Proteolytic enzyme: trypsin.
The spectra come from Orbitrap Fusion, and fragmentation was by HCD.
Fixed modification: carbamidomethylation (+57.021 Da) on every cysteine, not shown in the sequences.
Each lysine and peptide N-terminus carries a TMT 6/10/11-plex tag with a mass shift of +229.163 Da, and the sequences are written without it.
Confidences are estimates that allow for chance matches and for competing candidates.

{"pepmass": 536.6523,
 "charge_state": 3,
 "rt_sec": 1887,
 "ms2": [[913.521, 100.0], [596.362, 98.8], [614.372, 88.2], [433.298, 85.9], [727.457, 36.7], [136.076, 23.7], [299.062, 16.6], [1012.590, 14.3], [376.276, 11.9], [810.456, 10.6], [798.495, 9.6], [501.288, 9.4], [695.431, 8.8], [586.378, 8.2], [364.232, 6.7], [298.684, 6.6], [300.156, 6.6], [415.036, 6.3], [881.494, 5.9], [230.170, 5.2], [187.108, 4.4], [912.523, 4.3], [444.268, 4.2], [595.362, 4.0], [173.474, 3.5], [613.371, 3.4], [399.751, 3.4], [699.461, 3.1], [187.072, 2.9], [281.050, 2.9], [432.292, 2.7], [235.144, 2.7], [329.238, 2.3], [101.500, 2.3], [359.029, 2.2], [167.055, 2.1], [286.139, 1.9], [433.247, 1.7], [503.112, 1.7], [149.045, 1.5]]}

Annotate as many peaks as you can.
  376.276 y1+ +K
  433.298 y2+ +G
  596.362 y3+ +Y
  298.684 y3++
  695.431 y4+ +V
  810.456 y5+ +D
  881.494 y6+ +A
  329.238 b1+ +V
  444.268 b2+ +D
  501.288 b3+ +G
  614.372 b4+ +L
  727.457 b5+ +I
  798.495 b6+ +A
  913.521 b7+ +D
  1012.590 b8+ +V
  586.378 a4+
  699.461 a5+
  187.072 int(AD)
  286.139 int(DGL)
  300.156 int(IAD)
  136.076 Y immonium
  230.170 whole tag

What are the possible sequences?
VDGLIADVYGK
Match probability: 99%